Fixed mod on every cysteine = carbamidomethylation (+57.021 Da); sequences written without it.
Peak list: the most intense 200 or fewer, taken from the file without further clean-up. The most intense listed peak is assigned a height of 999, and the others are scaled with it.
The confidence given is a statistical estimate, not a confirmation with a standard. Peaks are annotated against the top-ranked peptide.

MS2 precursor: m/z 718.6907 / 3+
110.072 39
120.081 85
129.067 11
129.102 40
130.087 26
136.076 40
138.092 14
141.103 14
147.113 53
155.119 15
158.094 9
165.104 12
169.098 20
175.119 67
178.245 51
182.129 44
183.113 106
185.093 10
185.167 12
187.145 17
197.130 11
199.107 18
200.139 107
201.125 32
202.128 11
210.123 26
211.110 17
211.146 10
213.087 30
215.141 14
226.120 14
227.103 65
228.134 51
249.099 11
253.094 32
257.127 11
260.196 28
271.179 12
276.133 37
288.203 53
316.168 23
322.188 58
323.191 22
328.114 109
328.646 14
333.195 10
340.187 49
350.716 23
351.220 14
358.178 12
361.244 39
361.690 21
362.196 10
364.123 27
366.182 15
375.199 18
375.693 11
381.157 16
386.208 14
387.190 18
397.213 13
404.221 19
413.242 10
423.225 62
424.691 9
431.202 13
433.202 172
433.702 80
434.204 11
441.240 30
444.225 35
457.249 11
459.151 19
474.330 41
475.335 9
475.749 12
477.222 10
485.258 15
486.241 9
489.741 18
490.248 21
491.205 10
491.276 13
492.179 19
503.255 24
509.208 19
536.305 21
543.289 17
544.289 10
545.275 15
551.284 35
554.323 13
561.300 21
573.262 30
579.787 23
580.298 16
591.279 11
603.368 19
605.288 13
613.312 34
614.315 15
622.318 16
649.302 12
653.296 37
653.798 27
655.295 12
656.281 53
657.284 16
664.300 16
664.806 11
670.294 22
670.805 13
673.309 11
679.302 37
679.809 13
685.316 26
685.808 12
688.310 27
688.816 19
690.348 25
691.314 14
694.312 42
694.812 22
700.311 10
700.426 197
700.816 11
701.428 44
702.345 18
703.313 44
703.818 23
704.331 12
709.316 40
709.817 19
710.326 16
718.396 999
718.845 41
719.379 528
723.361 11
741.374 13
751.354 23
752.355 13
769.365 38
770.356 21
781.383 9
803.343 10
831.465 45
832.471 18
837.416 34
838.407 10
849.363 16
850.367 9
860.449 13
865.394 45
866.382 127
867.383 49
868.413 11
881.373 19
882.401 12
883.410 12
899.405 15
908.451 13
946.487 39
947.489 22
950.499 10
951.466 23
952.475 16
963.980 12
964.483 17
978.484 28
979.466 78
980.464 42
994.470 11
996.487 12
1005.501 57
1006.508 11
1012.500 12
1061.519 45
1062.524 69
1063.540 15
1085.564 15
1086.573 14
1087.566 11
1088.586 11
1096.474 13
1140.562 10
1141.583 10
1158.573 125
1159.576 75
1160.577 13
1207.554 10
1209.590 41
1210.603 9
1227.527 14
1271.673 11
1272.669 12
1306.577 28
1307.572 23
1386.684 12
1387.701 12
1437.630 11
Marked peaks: 110.072 imm H, 120.081 imm F, 129.102 y1-H2O, 130.087 y1-NH3, 147.113 y1, 185.093 internal-PD-CO, 187.145 internal-LT-CO, 197.130 internal-LT-H2O, 199.107 internal-PE-CO, 200.139 a2, 210.123 b2-H2O, 211.110 b2-NH3, 211.146 internal-LP, 213.087 internal-PD, 215.141 internal-LT, 227.103 internal-PE, 228.134 b2, 253.094 internal-HD, 260.196 y2, 276.133 internal-FQ, 328.114 internal-PDD, 340.187 internal-PEL, 350.716 y6 2+, 351.220 y6 2+ M+1, 358.178 b3-NH3, 361.244 y3, 375.199 b3, 375.693 b6-H2O 2+, 433.202 b7-H2O 2+, 433.702 b7-H2O 2+ M+1, 434.204 b7-H2O 2+ M+2, 459.151 internal-PDDM, 474.330 y4, 475.335 y4 M+1, 485.258 b4-H2O, 486.241 b4-NH3, 489.741 b8-H2O 2+, 490.248 b8-H2O 2+ M+1, 503.255 b4, 509.208 internal-QQHD, 579.787 y10 2+, 603.368 y5, 613.312 b5-H2O, 614.315 b5-H2O M+1, 653.296 b11-H2O 2+, 653.798 b11-H2O 2+ M+1, 700.426 y6, 701.428 y6 M+1, 751.354 b6-NH3, 752.355 b6-NH3 M+1, 831.465 y7, 832.471 y7 M+1, 865.394 b7-H2O, 866.382 b7-NH3, 867.383 b7-NH3 M+1, 946.487 y8, 947.489 y8 M+1, 963.980 y16 2+, 964.483 y16 2+ M+1, 978.484 b8-H2O, 979.466 b8-NH3, 980.464 b8-NH3 M+1, 996.487 b8, 1061.519 y9, 1140.562 y10-H2O, 1158.573 y10, 1159.576 y10 M+1, 1160.577 y10 M+2, 1271.673 y11, 1272.669 y11 M+1, 1306.577 b11-NH3, 1307.572 b11-NH3 M+1, 1386.684 y12, 1437.630 b12-NH3
Best match: QVFQQHDLPDDMPELTIK - 99%
Mods: none; Share of listed intensity explained: 40%; Cleavages seen: 15 of 17; Neutral mass: 2153.050 Da

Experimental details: Sample origin: Moorella thermoacetica ATCC 39073. The sample: strain: ATCC 39073. Proteins were digested with trypsin. Instrument = Orbitrap Fusion Lumos; fragmentation = HCD.